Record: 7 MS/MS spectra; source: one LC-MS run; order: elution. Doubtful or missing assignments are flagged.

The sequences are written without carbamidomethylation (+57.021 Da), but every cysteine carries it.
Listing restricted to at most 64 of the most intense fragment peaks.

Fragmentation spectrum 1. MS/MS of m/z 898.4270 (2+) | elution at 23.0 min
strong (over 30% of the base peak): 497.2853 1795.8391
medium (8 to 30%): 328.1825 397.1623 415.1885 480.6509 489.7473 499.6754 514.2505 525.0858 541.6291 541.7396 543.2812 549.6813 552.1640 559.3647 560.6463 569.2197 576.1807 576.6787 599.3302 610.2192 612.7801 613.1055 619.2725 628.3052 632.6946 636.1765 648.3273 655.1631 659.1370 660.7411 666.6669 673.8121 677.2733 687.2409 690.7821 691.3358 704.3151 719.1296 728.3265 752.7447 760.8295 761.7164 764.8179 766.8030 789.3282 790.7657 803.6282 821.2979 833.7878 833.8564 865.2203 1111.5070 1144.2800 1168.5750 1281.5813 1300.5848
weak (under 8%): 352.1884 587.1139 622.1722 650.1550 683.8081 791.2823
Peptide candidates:
#1 ADVEVNGPEADTTPGAPR (60%)
Precursor neutral mass: 1794.839 Da
Peak identities: 497.29: y5; 1168.58: y12; 691.34: y14 2+; 415.19: b4; 514.25: b5; 628.31: b6; 1281.58: b13-H2O

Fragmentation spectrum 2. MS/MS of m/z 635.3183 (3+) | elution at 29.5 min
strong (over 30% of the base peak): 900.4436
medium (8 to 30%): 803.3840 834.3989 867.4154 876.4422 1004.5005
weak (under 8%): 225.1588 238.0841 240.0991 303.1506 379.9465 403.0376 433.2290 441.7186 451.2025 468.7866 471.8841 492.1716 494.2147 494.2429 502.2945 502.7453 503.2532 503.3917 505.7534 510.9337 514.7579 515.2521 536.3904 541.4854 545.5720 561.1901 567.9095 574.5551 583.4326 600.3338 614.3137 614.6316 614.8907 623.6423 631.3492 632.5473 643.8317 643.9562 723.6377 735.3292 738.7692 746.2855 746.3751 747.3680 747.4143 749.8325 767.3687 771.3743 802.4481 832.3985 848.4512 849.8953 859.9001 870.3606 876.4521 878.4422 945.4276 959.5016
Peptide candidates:
#1 AVVKSDFEQPGDEDVLR (99%)
Modifications: none | Calculated monoisotopic mass: 1902.9323 Da | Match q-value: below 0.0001 | Precursor neutral mass: 1902.933 Da
Peak identities: 502.29: y4; 631.35: y5; 746.38: y6; 803.38: y7; 900.44: y8; 514.76: y9 2+; 867.42: y15 2+; 600.33: b6; 747.41: b7; 876.44: b8; 1004.50: b9; 614.31: y5-NH3; 441.72: y8-H2O 2+; 505.75: y9-H2O 2+; 494.24: b9-NH3 2+; 848.45: a8

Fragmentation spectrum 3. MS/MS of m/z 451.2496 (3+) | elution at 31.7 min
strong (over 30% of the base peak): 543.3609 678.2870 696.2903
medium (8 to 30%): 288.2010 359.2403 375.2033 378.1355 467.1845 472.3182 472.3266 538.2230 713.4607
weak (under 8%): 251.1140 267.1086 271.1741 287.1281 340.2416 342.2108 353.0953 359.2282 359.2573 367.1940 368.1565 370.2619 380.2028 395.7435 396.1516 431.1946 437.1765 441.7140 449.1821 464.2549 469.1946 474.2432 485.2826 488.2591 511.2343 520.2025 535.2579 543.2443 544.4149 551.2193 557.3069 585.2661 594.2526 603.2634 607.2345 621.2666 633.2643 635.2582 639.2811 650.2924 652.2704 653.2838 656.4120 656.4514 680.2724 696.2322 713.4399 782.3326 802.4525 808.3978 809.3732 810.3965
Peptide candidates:
#1 EHEAATGLALAIR (99%)
Modifications: none | Calculated monoisotopic mass: 1350.7256 Da | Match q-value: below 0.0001 | Precursor neutral mass: 1350.727 Da
Peak identities: 288.20: y2; 359.24: y3; 472.33: y4; 543.36: y5; 656.45: y6; 713.46: y7; 267.11: b2; 396.15: b3; 467.18: b4; 538.22: b5; 639.28: b6; 696.29: b7; 809.37: b8; 271.17: y2-NH3; 342.21: y3-NH3; 378.14: b3-H2O; 449.18: b4-H2O; 621.27: b6-H2O; 678.29: b7-H2O; 368.16: a3

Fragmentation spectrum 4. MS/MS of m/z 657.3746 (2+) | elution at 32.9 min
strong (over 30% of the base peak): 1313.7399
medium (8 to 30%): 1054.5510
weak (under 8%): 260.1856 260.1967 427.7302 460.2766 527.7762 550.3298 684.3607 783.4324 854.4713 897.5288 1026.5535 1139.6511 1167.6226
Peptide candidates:
#1 VDRLEGLAAEIK (90%)
Modifications: none | Calculated monoisotopic mass: 1312.7351 Da | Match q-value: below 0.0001 | Precursor neutral mass: 1312.735 Da
Peak identities: 260.20: y2; 460.28: y4; 550.33: y10 2+; 783.43: b7; 854.47: b8; 1054.55: b10; 527.78: b10 2+; 1167.62: b11; 1026.55: a10; 1313.74: p

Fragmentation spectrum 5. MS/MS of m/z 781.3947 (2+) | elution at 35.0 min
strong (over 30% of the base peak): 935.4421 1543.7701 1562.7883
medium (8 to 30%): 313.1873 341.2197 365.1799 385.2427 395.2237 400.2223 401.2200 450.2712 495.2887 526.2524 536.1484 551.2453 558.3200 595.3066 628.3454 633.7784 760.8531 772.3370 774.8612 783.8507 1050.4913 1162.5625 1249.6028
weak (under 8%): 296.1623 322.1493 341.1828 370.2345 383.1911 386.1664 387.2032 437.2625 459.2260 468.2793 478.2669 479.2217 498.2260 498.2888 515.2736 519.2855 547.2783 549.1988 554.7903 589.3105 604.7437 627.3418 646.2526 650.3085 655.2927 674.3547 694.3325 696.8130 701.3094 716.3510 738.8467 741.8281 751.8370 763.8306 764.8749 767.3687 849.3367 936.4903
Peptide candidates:
#1 QALSLNPQDAETFK (90%)
Modifications: none | Calculated monoisotopic mass: 1560.7784 Da | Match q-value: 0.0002 | Precursor neutral mass: 1560.775 Da
Peak identities: 395.22: y3; 595.31: y5; 935.44: y8; 1162.56: y10; 1249.60: y11; 313.19: b3; 400.22: b4; 627.34: b6; 459.23: y8-H2O 2+; 296.16: b3-NH3; 383.19: b4-NH3; 495.29: b5-H2O; 385.24: internal ALSL

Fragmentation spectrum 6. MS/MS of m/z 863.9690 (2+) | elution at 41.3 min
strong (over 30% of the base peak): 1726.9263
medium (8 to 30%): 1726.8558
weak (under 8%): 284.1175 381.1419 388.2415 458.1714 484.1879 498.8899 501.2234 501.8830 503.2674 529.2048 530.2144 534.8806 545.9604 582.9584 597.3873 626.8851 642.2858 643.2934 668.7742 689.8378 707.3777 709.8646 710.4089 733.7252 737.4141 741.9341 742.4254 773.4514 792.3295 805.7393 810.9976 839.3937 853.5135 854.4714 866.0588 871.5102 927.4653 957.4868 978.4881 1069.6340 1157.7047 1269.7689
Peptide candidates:
#1 MNPDAITLVVVADGRR (90%)
Modifications: none | Calculated monoisotopic mass: 1725.9196 Da | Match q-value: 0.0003 | Precursor neutral mass: 1725.923 Da
Peak identities: 388.24: y3; 503.27: y4; 871.51: y8; 1269.77: y12; 458.17: b4; 529.20: b5; 642.29: b6; 853.51: y8-H2O; 854.47: y8-NH3; 839.39: b8-NH3; 1726.93: p

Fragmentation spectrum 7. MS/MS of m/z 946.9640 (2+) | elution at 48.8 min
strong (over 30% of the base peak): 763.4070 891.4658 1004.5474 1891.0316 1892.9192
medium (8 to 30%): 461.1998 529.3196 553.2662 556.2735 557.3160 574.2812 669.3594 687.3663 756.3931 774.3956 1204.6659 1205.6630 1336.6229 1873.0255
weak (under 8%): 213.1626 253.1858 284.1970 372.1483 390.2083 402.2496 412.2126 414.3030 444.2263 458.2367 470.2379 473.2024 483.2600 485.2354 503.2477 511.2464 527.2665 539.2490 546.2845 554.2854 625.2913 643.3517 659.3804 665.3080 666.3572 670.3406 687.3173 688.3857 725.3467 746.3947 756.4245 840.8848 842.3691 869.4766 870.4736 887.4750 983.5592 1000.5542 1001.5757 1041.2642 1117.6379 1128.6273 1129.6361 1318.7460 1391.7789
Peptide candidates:
#1 VLACLPEDFALECVTR (90%)
Modifications: only the fixed ones | Calculated monoisotopic mass: 1891.9172 Da | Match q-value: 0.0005 | Precursor neutral mass: 1891.913 Da
Peak identities: 1336.62: y11; 725.35: y12 2+; 840.88: y14 2+; 213.16: b2; 284.20: b3; 444.23: b4; 557.32: b5; 529.32: a5; 1892.92: p
Likely interfering peptide: LSGSSAALSIIQPLYTGGR, charge 2, m/z 946.02; its peaks: 390.21: y4; 503.25: b6; 574.28: b7; 666.36: y6; 687.37: b8; 763.41: y7; 774.40: b9; 891.47: y8; 1004.55: y9; 1117.64: y10; 1128.63: b12; 1204.67: y11

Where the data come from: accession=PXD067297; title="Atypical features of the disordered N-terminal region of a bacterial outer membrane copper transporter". organism=Caulobacter vibrioides NA1000. Recorded for this sample: strain: NA1000; medium: PYE. Protein cleavage by trypsin. Instrument = timsTOF Pro.